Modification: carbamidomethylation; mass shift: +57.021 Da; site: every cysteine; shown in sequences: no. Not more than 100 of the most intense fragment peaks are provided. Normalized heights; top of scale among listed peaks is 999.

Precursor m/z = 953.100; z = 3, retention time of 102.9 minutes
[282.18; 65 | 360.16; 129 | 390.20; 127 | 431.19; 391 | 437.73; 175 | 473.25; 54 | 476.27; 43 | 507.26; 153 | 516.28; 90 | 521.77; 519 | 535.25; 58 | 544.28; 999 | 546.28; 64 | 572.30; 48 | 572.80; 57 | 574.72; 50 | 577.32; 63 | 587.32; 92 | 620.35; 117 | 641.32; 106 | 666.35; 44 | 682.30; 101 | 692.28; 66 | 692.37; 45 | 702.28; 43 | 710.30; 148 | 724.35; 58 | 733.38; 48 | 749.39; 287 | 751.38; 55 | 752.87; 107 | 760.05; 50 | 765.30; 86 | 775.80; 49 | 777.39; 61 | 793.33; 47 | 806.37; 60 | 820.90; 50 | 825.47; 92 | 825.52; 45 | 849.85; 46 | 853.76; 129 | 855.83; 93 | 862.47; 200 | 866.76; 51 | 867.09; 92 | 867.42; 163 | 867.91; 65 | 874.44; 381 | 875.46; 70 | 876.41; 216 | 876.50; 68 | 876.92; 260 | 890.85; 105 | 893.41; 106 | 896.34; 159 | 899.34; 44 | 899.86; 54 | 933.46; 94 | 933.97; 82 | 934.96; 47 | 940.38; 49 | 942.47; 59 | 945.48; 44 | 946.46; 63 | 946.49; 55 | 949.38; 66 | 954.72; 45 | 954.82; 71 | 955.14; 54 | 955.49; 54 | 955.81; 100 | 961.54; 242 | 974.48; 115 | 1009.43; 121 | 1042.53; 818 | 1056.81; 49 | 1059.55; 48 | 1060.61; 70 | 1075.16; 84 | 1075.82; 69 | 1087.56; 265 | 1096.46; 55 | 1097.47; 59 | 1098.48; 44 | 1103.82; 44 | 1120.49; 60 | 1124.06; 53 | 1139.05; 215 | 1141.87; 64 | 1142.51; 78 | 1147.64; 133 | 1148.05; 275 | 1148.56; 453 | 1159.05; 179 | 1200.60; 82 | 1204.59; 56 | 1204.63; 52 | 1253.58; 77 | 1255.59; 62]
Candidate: DVYHFMGCSSFSEYSVVLEISLCK
Est. probability: 90%
Close rivals: none
Molecular formula: C127H189N29O40S3 | Theoretical neutral mass: 2856.2809 Da | Share of listed intensity explained: 14% | Measured neutral mass: 2856.278 Da | Residues the ladder does not order: D1-F5, G7-Y14, S21-K24
Fragment matches:
- b_3-18, 360.16
- y_4, 507.26
- y_5, 620.35
- y_6, 749.39
- b_13-18(2+), 765.30
- b_6, 793.33
- b_14(2+), 855.83
- y_7, 862.47
- b_15(2+), 899.34
- y_8, 961.54
- y_9, 1060.61
- y_19(2+), 1098.48
- y_10, 1147.64

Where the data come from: The analysed material came from Adineta vaga. Experimental condition: material: whole animal soluble protein extract. Protease used: trypsin. Tandem mass spectra were obtained on timsTOF Pro.